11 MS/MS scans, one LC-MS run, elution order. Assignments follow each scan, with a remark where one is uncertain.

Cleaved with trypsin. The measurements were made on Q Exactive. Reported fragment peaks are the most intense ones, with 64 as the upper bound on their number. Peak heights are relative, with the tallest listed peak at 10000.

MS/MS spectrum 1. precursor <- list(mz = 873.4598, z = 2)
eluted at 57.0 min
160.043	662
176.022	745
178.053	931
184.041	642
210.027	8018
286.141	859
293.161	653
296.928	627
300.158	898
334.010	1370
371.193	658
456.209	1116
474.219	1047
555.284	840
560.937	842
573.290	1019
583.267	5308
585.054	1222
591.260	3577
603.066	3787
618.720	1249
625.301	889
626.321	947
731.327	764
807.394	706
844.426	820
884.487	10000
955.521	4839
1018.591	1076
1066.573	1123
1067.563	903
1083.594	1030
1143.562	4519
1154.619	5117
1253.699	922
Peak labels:
884.49  y8
955.52  y9
1083.59  y10
1154.62  y11
1253.70  y12
1066.57  y10-NH3
286.14  b3-H2O
474.22  b5-H2O
573.29  b6-H2O
625.30  internal PAQDNV
Candidates, best first: {"TTTSTVAQAPAQDNVLK isolated at M+1": "high, 90%"}
Elemental formula: C73H125N21O28; Calculated monoisotopic mass: 1743.9003 Da; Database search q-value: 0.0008

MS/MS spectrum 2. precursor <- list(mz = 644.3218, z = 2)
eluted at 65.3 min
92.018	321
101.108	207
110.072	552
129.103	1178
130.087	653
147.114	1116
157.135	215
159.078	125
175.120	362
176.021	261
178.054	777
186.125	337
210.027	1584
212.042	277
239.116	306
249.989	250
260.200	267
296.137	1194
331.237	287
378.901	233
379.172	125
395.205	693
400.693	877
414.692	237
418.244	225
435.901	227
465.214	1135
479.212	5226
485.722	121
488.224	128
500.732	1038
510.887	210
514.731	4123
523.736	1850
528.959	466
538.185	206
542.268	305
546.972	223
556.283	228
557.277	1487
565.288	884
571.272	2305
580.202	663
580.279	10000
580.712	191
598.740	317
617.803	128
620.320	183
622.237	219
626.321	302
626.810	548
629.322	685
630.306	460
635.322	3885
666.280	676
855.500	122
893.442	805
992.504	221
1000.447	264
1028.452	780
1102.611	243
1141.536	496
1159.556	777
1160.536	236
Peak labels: -
Candidates, best first: not identified

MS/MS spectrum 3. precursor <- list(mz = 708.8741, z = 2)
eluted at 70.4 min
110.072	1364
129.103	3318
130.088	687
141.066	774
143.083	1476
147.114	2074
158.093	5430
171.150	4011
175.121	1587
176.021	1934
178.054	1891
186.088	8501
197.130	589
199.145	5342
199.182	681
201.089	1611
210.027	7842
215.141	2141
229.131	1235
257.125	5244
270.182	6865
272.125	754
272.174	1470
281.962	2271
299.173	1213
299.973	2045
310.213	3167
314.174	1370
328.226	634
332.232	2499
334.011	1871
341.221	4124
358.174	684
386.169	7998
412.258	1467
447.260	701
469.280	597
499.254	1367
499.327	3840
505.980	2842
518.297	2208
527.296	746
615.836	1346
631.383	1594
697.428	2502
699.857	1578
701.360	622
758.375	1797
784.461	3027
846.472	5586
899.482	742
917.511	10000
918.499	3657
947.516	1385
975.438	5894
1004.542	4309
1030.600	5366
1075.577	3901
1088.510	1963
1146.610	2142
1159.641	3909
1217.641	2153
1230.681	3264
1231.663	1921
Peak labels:
147.11  y1
332.23  y3
447.26  y4
518.30  y5
631.38  y6
846.47  y8
917.51  y9
1030.60  y10
1159.64  y11
1230.68  y12
615.84  y12 2+
186.09  b2
257.13  b3
386.17  b4
499.25  b5
129.10  y1-H2O
130.09  y1-NH3
158.09  a2
229.13  a3
358.17  a4
143.08  internal AA
201.09  internal AE
272.13  internal AAE
314.17  internal AEI
Candidates, best first: {"NAAEIASQLADGKK isolated at M+1": "high, 90%"}
Elemental formula: C59H102N18O22; Calculated monoisotopic mass: 1414.7416 Da; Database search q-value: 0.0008

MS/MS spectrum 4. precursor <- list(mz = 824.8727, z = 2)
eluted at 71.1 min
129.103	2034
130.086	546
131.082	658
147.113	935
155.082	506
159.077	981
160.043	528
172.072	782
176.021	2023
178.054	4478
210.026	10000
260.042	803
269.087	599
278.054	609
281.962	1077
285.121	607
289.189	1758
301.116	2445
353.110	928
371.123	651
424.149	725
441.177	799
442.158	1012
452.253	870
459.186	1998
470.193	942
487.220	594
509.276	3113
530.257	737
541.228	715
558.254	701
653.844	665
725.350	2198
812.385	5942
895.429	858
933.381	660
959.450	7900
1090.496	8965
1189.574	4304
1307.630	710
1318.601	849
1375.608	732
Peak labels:
147.11  y1
289.19  y3
452.25  y4
509.28  y5
725.35  y7
812.39  y8
959.45  y9
1090.50  y10
1189.57  y11
1318.60  y12
1375.61  y13
159.08  b2
459.19  b5
558.25  b6
129.10  y1-H2O
130.09  y1-NH3
441.18  b5-H2O
442.16  b5-NH3
541.23  b6-NH3
131.08  a2
530.26  a6
172.07  internal NG
301.12  internal NGE
Candidates, best first: {"ASNGEVMFSSEGYAAK isolated at M+1": "very high, 99%"}
Elemental formula: C70H106N18O26S; Calculated monoisotopic mass: 1646.7246 Da; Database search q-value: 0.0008

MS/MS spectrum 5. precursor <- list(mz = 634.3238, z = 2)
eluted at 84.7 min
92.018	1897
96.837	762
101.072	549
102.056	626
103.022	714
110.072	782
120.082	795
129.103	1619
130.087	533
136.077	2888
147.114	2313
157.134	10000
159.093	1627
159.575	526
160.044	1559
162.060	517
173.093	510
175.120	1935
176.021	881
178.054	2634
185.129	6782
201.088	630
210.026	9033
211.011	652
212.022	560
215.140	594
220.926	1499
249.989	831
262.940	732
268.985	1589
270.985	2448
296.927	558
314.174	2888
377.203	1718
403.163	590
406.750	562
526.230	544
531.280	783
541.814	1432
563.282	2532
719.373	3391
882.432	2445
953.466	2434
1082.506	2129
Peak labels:
147.11  y1
377.20  y3
563.28  y4
719.37  y6
882.43  y7
953.47  y8
1082.51  y9
185.13  b2
314.17  b3
129.10  y1-H2O
130.09  y1-NH3
157.13  a2
173.09  internal EA-CO
201.09  internal EA
102.06  imm E
136.08  imm Y
159.09  imm W
Candidates, best first: {"ALEAYGVWTEK isolated at M+1": "very high, 99%"}
Elemental formula: C59H87N13O18; Calculated monoisotopic mass: 1265.6292 Da; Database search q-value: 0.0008

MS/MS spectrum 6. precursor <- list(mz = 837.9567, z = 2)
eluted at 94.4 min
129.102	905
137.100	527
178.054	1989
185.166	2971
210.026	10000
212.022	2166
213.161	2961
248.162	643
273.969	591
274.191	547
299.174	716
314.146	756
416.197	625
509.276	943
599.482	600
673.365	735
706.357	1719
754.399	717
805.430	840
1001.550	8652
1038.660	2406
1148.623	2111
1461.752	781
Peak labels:
248.16  y2
706.36  y6
805.43  y7
1001.55  y9
1148.62  y10
1461.75  y14
213.16  b2
673.37  b7
129.10  y1-H2O
509.28  b6-NH3
185.17  a2
299.17  internal ANL
314.15  internal AGAN
Candidates, best first: {"VLAGANFPVVC[+57.0215]ANLTK isolated at M+1": "high, 90%"}
Elemental formula: C75H124N20O21S; Calculated monoisotopic mass: 1672.8971 Da; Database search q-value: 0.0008

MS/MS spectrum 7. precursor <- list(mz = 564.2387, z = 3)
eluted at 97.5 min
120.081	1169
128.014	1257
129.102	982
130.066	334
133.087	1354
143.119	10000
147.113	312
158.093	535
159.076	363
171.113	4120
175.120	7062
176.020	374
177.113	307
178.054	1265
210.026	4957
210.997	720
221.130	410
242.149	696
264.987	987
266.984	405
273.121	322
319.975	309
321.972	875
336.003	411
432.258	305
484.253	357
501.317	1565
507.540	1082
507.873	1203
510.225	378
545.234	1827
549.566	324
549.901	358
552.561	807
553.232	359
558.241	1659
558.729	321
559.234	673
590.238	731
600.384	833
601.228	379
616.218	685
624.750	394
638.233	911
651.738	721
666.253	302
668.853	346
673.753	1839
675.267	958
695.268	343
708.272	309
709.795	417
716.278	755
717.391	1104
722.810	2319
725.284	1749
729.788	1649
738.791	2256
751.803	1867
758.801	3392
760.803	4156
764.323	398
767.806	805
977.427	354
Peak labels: -
Candidates, best first: no confident match

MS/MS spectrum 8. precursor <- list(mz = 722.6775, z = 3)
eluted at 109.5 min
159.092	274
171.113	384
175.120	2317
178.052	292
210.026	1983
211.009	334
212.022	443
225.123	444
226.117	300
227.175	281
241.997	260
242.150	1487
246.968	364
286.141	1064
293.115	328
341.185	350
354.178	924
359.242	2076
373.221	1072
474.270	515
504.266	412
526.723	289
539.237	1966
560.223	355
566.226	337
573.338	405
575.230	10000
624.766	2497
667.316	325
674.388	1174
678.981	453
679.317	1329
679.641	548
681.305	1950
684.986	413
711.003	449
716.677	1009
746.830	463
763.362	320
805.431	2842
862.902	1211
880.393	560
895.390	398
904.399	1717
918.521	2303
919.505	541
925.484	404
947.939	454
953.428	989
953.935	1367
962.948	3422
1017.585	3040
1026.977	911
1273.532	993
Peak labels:
175.12  y1
359.24  y3
474.27  y4
573.34  y5
674.39  y6
805.43  y7
918.52  y8
1017.59  y9
862.90  y16 2+
962.95  y18 2+
1026.98  y19 2+
684.99  y19 3+
242.15  b2
953.94  y18-H2O 2+
225.12  b2-NH3
716.68  p-H2O 3+
Candidates, best first: {"IQAEGQNSPADVIMTVDIAR with a calcium ion in place of two protons (+37.947 Da); the site is not settled": "high, 90%"}

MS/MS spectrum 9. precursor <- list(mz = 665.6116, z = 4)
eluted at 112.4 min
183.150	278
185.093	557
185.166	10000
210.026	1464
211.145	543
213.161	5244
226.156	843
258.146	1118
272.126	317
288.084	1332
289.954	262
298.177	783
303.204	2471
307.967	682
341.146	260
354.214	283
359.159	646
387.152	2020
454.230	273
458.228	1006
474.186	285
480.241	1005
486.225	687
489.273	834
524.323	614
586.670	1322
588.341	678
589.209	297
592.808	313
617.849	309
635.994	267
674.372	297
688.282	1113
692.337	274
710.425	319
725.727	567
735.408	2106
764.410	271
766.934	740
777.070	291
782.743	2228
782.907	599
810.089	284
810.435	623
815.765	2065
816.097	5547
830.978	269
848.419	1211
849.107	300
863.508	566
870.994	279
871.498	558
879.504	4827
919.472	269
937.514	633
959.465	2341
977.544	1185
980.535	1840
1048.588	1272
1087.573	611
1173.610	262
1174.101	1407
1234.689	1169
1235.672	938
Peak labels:
303.20  y3
489.27  y5
588.34  y6
735.41  y7
863.51  y8
977.54  y9
1048.59  y10
1234.69  y12
617.85  y12 2+
766.93  y15 2+
830.98  y16 2+
879.50  y17 2+
586.67  y17 3+
980.54  y19 2+
1087.57  y21 2+
1173.61  y23 2+
782.74  y23 3+
815.77  y24 3+
213.16  b2
870.99  y17-NH3 2+
185.17  a2
226.16  internal PK
258.15  internal GIS
272.13  internal VGD
288.08  internal GDD
354.21  internal PKQ
387.15  internal VGDD
524.32  internal PKQGI
816.10  y24 3+ isotope
871.50  y17-NH3 2+ isotope
Candidates, best first: {"LVVGDDVSDPKQGISVANKFVADGVK isolated at M+2": "very high, 99%"}
Elemental formula: C117H193N31O39; Calculated monoisotopic mass: 2656.4072 Da; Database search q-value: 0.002

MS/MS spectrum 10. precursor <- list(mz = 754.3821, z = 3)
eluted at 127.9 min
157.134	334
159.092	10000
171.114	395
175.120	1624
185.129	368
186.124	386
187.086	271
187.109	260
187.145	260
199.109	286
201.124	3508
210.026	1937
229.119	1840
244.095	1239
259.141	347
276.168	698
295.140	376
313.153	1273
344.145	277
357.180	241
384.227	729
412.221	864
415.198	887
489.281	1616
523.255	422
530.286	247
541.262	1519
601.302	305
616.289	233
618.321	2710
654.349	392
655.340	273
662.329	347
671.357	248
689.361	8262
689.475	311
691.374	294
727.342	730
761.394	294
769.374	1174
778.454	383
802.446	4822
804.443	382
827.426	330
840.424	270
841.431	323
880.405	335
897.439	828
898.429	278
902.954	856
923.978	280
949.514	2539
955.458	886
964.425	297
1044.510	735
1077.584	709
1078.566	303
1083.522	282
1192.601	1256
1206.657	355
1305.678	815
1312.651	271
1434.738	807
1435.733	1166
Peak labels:
175.12  y1
276.17  y2
489.28  y4
618.32  y5
689.36  y6
802.45  y7
949.51  y8
1077.58  y9
1192.60  y10
1305.68  y11
1434.74  y12
229.12  b2
415.20  b3
727.34  b6
955.46  b8
259.14  y2-NH3
601.30  y5-NH3
671.36  y6-H2O
530.29  y9-H2O 2+
201.12  a2
157.13  internal IA-CO
171.11  internal PT-CO
185.13  internal IA
199.11  internal PT
244.10  internal DQ
295.14  internal PTN-H2O
313.15  internal PTN
357.18  internal IDQ
412.22  internal PTNV
541.26  internal PTNVE
654.35  internal PTNVEI
159.09  imm W
1435.73  y12 isotope
Candidates, best first: {"DIWPTNVEIDQFIAENVTR isolated at M+1": "very high, 99%"}
Elemental formula: C101H154N26O33; Calculated monoisotopic mass: 2259.1172 Da; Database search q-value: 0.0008

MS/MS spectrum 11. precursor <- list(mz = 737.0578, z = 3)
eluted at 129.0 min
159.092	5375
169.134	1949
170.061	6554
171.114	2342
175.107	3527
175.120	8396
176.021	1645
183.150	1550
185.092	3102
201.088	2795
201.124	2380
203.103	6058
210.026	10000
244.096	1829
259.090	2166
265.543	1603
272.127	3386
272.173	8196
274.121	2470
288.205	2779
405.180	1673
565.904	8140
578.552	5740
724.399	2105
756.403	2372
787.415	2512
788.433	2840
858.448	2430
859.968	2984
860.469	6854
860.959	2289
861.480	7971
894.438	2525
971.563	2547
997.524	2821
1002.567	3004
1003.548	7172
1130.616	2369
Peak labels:
788.43  y6
1002.57  y8
1130.62  y9
859.97  y14 2+
1003.55  y17 2+
203.10  b2
894.44  b8
185.09  b2-H2O
272.13  b3-H2O
175.11  a2
405.18  internal FQE
860.47  y14 2+ isotope
Candidates, best first: {"TTSTVFQELAQTIQEDLRK isolated at M+1": "high, 90%"}
Elemental formula: C95H158N26O34; Calculated monoisotopic mass: 2207.1434 Da; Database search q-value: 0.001